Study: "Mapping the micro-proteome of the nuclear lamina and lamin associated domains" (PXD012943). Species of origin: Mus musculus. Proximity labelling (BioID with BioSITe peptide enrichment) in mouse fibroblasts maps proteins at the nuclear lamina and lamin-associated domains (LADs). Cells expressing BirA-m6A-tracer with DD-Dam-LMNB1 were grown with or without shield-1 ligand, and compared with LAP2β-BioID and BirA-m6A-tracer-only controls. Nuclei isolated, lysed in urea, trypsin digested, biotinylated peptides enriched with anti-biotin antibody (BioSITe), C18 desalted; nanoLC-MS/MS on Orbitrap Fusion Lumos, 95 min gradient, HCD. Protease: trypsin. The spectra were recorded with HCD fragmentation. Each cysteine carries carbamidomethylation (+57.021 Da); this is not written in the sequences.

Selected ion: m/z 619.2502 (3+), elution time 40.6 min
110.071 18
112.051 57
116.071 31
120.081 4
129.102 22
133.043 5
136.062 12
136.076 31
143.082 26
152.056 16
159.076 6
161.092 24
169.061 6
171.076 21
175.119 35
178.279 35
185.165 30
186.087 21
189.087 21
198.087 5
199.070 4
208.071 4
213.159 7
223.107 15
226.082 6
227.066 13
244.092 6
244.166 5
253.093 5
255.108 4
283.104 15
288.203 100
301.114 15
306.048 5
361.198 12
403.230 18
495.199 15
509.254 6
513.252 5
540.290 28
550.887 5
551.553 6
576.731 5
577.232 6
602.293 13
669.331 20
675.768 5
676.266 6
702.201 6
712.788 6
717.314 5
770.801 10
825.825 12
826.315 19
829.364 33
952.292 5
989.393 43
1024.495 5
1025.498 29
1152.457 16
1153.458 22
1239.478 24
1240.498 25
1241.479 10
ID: STQDGQSYCCEHDLR
Chance of being right: 99%
Alternative assignments: n/a
Error: +1.4 ppm
Backbone bonds with an ion: 11 of 14
From protein: Histone-lysine N-methyltransferase NSD2 (Nsd2, Q8BVE8)
Location: 1315-1329
Order not fixed by the main ion series: S1-T2, Q3-D4, G5-Q6
Peak assignments:
175.119: y1
288.203: y2
403.230: y3
540.290: y4
669.331: y5
829.364: y6
989.393: y7
495.199: y7++
1152.457: y8
576.731: y8++
1239.478: y9
712.788: y11++
189.087: b2
675.768: y10-NH3++
171.076: b2-H2O
161.092: a2
186.087: int(GQ)
244.092: int(QD)
253.093: int(HD)
301.114: int(QDG)
110.071: imm H
133.043: imm C(cam)
136.076: imm Y
577.232: y8++ 13C
676.266: y10-NH3++ 13C
1153.458: y8 13C